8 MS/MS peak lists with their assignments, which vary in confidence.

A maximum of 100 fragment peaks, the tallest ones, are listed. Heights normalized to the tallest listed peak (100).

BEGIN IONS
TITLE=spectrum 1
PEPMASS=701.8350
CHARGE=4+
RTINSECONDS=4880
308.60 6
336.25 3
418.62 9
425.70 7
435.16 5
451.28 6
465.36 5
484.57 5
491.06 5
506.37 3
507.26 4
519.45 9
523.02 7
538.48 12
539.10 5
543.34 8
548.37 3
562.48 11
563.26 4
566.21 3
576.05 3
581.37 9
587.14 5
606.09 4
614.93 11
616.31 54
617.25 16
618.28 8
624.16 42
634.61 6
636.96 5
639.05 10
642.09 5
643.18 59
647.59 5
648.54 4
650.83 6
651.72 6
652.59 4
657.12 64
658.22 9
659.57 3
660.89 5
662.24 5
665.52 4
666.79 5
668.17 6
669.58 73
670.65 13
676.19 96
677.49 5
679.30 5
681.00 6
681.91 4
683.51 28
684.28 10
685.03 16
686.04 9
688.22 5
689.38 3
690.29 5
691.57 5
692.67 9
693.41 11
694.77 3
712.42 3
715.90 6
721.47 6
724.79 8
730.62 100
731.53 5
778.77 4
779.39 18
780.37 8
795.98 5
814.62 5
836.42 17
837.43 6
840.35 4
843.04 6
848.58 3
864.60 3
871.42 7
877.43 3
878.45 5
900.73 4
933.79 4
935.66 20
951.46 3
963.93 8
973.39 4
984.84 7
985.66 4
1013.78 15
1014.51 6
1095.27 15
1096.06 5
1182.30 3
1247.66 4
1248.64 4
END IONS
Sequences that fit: unknown

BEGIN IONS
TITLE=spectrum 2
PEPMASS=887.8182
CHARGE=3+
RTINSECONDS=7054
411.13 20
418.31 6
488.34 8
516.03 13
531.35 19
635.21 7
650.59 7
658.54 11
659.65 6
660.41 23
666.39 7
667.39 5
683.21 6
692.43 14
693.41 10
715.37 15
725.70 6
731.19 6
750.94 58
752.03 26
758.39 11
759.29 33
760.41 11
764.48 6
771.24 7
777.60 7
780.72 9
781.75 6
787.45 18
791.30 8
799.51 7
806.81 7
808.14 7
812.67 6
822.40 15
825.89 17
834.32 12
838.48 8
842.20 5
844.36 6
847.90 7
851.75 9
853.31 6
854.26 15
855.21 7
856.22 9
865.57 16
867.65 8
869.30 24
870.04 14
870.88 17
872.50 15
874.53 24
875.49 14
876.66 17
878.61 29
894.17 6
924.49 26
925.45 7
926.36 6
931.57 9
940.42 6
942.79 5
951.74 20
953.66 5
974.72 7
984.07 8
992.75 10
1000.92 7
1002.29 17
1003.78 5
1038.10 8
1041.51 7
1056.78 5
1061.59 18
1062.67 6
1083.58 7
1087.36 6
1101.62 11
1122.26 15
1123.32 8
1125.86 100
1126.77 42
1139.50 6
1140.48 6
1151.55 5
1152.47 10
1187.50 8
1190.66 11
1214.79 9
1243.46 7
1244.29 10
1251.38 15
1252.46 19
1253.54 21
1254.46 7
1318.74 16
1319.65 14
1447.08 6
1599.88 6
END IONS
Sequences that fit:
#1 [+304.2071]-LLEVN[+0.9840]GVALQGAEHHEAVEALR via the M+1 peak: good
Fragment annotation: 418.31 [b_1] | 488.34 [y_4] | 531.35 [b_2] | 658.54 [y_6] | 660.41 [b_3] | 780.72 [y_14^2] | 787.45 [y_7] | 865.57 [y_16^2] | 869.30 [b_14^2] | 874.53 [b_5] | 875.49 [b_5 isotope] | 894.17 [y_17^2] | 924.49 [y_8] | 925.45 [y_8 isotope] | 931.57 [b_6] | 951.74 [y_18^2] | 1000.92 [y_19^2] | 1002.29 [b_16^2] | 1061.59 [y_9] | 1062.67 [y_9 isotope] | 1083.58 [b_8-18] | 1101.62 [b_8] | 1122.26 [y_21^2] | 1151.55 [b_19^2] | 1190.66 [y_10] | 1214.79 [b_9] | 1318.74 [y_12] | 1319.65 [y_12 isotope] | 1599.88 [b_13]

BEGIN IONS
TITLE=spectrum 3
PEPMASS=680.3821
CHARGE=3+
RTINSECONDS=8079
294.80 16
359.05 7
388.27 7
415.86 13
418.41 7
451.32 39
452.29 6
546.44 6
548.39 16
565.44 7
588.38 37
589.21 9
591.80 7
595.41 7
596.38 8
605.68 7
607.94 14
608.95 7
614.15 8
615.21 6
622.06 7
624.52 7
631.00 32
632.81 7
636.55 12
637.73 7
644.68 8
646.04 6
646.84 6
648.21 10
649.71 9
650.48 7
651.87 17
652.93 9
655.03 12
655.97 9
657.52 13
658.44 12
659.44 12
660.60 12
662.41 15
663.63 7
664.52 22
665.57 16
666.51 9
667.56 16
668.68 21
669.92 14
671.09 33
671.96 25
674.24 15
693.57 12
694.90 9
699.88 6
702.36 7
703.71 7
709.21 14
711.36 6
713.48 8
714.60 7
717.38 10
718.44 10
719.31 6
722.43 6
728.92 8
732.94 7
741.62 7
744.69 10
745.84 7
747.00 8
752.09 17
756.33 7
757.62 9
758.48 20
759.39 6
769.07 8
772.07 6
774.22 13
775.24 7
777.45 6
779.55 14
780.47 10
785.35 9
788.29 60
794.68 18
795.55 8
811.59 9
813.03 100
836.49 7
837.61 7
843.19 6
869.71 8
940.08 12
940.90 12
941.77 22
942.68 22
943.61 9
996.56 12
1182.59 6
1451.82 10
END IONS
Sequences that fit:
#1 [+304.2071]-IFVN[+0.9840]GC[+57.0215]WVGIHK[+304.2071]: firm
Fragment annotation: 294.80 [y_2^2] | 418.41 [b_1] | 451.32 [y_1] | 452.29 [y_1 isotope] | 565.44 [b_2] | 588.38 [y_2] | 589.21 [y_2 isotope] | 591.80 [b_7^2] | 631.00 [y_8^2] | 664.52 [b_3] | 717.38 [b_10-18^2] | 758.48 [y_4] | 759.39 [y_4 isotope] | 779.55 [b_4] | 811.59 [y_11^2] | 836.49 [b_5] | 996.56 [b_6] | 1182.59 [b_7] | 1451.82 [b_10]

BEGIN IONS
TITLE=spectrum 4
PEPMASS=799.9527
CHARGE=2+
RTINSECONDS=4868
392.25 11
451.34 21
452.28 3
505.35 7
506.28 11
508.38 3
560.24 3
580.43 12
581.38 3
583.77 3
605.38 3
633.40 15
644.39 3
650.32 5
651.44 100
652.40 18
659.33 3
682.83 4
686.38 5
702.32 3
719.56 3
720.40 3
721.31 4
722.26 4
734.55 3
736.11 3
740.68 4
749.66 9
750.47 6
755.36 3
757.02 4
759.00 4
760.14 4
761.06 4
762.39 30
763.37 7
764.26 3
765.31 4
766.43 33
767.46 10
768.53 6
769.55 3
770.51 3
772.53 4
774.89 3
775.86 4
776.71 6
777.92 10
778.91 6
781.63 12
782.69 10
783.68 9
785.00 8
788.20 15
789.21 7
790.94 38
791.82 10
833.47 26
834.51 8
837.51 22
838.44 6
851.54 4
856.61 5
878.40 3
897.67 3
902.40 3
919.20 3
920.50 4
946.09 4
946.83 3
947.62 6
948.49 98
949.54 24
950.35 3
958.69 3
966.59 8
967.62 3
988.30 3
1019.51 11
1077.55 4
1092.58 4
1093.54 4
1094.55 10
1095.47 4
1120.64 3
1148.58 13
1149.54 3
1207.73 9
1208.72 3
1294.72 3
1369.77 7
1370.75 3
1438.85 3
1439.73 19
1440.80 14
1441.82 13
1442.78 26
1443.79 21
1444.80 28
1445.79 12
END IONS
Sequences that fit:
#1 [+304.2071]-SLQEAN[+0.9840]AEK[+304.2071]: firm
Fragment annotation: 392.25 [b_1] | 451.34 [y_1] | 452.28 [y_1 isotope] | 505.35 [b_2] | 580.43 [y_2] | 581.38 [y_2 isotope] | 605.38 [a_3] | 633.40 [b_3] | 651.44 [y_3] | 652.40 [y_3 isotope] | 762.39 [b_4] | 763.37 [b_4 isotope] | 766.43 [y_4] | 767.46 [y_4 isotope] | 790.94 [p-18^2] | 833.47 [b_5] | 834.51 [b_5 isotope] | 837.51 [y_5] | 838.44 [y_5 isotope] | 920.50 [a_6] | 948.49 [b_6] | 949.54 [b_6 isotope] | 966.59 [y_6] | 967.62 [y_6 isotope] | 1019.51 [b_7] | 1077.55 [y_7-17] | 1094.55 [y_7] | 1095.47 [y_7 isotope] | 1148.58 [b_8] | 1149.54 [b_8 isotope] | 1207.73 [y_8] | 1208.72 [y_8 isotope]

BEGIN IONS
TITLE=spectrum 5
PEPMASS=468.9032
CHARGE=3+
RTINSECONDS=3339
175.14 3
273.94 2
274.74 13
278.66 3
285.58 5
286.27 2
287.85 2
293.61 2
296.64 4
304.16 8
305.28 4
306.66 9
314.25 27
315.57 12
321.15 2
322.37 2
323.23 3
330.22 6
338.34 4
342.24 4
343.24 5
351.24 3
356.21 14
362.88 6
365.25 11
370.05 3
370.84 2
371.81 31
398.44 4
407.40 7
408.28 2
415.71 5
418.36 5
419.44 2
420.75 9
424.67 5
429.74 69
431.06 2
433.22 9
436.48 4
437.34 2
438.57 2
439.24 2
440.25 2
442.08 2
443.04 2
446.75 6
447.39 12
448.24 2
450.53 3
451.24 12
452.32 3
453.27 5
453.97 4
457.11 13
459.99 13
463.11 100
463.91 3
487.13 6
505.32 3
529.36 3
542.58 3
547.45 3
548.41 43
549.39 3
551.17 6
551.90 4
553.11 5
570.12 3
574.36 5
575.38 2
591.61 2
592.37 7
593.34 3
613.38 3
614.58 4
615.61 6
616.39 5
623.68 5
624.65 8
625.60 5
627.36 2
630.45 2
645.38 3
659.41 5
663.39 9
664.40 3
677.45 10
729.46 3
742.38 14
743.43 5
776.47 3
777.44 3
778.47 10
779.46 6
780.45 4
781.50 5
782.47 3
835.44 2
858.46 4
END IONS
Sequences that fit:
#1 [+304.2071]-LSSAN[+0.9840]GHEER: firm
Fragment annotation: 175.14 [y_1] | 304.16 [y_2] | 314.25 [y_5^2] | 371.81 [y_6^2] | 418.36 [b_1] | 433.22 [y_3] | 463.11 [p-18^3] | 505.32 [b_2] | 574.36 [b_3-18] | 575.38 [b_3-18 isotope] | 592.37 [b_3] | 593.34 [b_3 isotope] | 627.36 [y_5] | 645.38 [b_4-18] | 663.39 [b_4] | 664.40 [b_4 isotope] | 742.38 [y_6] | 743.43 [y_6 isotope] | 778.47 [b_5] | 779.46 [b_5 isotope] | 835.44 [b_6]

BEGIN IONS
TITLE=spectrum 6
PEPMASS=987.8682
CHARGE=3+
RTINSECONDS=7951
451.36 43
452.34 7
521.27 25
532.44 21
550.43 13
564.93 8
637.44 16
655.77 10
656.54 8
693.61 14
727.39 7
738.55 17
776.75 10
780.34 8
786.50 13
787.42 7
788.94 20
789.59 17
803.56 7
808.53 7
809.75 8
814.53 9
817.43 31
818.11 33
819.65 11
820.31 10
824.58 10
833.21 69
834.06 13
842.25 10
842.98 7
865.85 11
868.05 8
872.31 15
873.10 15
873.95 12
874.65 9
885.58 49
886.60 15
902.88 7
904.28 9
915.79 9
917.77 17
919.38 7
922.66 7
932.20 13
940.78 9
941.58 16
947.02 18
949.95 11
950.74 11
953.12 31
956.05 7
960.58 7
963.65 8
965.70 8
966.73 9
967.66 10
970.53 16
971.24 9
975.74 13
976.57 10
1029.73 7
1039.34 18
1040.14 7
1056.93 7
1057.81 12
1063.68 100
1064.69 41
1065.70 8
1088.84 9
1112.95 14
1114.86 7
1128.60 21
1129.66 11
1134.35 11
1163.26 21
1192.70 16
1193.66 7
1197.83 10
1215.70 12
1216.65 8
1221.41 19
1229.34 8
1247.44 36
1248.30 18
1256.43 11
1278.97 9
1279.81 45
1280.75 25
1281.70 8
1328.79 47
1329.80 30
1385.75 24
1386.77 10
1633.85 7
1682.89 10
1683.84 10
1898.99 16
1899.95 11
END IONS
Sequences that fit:
#1 [+304.2071]-TDPPAVN[+0.9840]GASLGPSISEPDLTSVK[+304.2071]: fair
Fragment annotation: 451.36 [y_1] | 452.34 [y_1 isotope] | 521.27 [b_2] | 532.44 [y_2-18 or y_7^2] | 550.43 [y_2] | 564.93 [b_9^2] | 637.44 [y_3] | 693.61 [b_12^2] | 738.55 [y_4] | 786.50 [b_5] | 787.42 [b_5 isotope] | 788.94 [y_12^2] | 808.53 [y_13-18^2] | 817.43 [y_13^2] | 833.21 [b_15-18^2] | 842.25 [b_15^2] | 885.58 [b_6 or b_16^2] | 917.77 [y_15^2] | 949.95 [b_17^2] | 953.12 [y_16^2] | 966.73 [y_6] | 1039.34 [y_18^2] | 1063.68 [y_7] | 1064.69 [y_7 isotope] | 1088.84 [y_19^2] | 1112.95 [b_20^2] | 1128.60 [b_9] | 1129.66 [b_9 isotope] | 1163.26 [b_21^2] | 1192.70 [y_8] | 1193.66 [y_8 isotope] | 1197.83 [b_22-18^2] | 1215.70 [b_10] | 1216.65 [b_10 isotope] | 1221.41 [y_22^2] | 1247.44 [b_23-18^2] | 1256.43 [b_23^2] | 1278.97 [y_23^2] | 1279.81 [y_9] | 1280.75 [y_9 isotope] | 1328.79 [b_11] | 1329.80 [b_11 isotope] | 1385.75 [b_12] | 1386.77 [b_12 isotope] | 1633.85 [y_13] | 1682.89 [b_15] | 1683.84 [b_15 isotope] | 1898.99 [b_17] | 1899.95 [b_17 isotope]

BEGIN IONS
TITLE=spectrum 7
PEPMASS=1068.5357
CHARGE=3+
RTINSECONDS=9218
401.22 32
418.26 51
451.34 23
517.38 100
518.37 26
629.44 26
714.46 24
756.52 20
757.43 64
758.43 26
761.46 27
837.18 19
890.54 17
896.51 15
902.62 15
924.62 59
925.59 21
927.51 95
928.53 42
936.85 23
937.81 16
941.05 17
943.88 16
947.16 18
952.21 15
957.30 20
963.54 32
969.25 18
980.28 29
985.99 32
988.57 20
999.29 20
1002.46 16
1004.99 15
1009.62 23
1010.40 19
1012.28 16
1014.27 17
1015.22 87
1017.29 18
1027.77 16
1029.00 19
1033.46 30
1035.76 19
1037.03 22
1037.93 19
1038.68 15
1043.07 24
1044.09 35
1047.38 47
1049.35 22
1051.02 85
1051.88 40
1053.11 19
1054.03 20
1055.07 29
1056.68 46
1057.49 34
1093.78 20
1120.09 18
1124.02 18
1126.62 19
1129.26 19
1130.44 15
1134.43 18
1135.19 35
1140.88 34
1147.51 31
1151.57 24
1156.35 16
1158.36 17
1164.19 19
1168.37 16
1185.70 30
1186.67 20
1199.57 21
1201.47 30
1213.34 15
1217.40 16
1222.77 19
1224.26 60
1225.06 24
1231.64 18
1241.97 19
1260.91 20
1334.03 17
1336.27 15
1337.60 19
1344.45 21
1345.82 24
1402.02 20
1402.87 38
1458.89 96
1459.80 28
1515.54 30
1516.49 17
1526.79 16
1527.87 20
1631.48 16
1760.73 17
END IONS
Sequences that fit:
#1 [+304.2071]-IVPFYNGGN[+0.9840]C[+57.0215]VTDEFEEGIQDIILR: tentative
#2 [+304.2071]-IVPFYN[+0.9840]GGNC[+57.0215]VTDEFEEGIQDIILR: tentative
Fragment annotation for the first candidate: 401.22 [y_3] | 418.26 [b_1] | 517.38 [b_2] | 518.37 [b_2 isotope] | 629.44 [y_5] | 757.43 [y_6] | 758.43 [y_6 isotope] | 761.46 [b_4] | 924.62 [b_5] | 925.59 [b_5 isotope] | 927.51 [y_8] | 928.53 [y_8 isotope] | 969.25 [y_16^2] | 1038.68 [b_6] | 1055.07 [y_18^2] | 1056.68 [y_9] | 1057.49 [y_9 isotope] | 1140.88 [y_20^2] | 1185.70 [y_10] | 1186.67 [y_10 isotope] | 1224.26 [b_19^2] | 1344.45 [y_23^2] | 1345.82 [b_21^2] | 1402.02 [b_22^2] | 1458.89 [b_23^2] | 1515.54 [b_24^2] | 1526.79 [b_11]

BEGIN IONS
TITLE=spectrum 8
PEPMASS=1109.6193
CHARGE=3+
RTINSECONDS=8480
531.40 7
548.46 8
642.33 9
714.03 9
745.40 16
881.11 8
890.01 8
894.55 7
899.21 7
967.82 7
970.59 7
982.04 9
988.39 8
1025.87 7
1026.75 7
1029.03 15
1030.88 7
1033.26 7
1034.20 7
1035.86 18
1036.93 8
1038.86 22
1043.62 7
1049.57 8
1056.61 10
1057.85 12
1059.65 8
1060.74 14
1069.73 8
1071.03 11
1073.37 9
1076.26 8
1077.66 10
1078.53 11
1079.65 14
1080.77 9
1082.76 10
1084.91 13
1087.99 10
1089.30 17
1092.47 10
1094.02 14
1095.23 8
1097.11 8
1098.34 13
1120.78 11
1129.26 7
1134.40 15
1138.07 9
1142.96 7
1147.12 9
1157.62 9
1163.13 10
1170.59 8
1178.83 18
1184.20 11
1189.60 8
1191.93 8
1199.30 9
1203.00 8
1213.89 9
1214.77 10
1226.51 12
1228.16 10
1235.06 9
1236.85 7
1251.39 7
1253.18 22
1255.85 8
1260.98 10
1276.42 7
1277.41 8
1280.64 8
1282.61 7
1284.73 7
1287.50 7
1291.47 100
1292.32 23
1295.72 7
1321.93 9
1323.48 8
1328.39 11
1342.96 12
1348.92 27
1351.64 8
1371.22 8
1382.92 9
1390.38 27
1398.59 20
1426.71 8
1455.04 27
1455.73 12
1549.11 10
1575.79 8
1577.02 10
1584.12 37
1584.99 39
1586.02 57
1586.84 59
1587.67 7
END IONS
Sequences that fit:
#1 [+304.2071]-ILVDLSNPGGRPALAYESVVAQEGSPILR via the M+1 peak: good
Fragment annotation: 531.40 [b_2] | 642.33 [y_6] | 714.03 [b_11^2] | 745.40 [b_4] | 890.01 [b_15^2] | 970.59 [y_9] | 1029.03 [y_19^2] | 1059.65 [b_7] | 1069.73 [y_10] | 1079.65 [b_18^2] | 1129.26 [b_19^2] | 1134.40 [y_22^2] | 1178.83 [b_20^2] | 1213.89 [b_9 or b_21^2] | 1235.06 [y_24^2] | 1255.85 [y_12] | 1291.47 [y_25^2] | 1342.96 [b_23^2] | 1348.92 [y_26^2] | 1371.22 [b_24^2] | 1398.59 [y_27^2] | 1426.71 [b_11]

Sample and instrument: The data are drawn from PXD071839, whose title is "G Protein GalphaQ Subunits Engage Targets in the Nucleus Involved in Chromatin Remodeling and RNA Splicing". The sample derives from Homo sapiens. Conditions of this sample: strain: HEK293A; material: cells; extract: streptavidin pulldown of biotinylated proteins; multiplexed conditions: Galphaq(Q209L)-TurboID, Galphaq(wild type)-TurboID, TurboID-CaaX control. Digestion: trypsin. Peptides were fragmented with CID and the spectra were recorded on Orbitrap Fusion. Fragment tolerance: 0.5 m/z.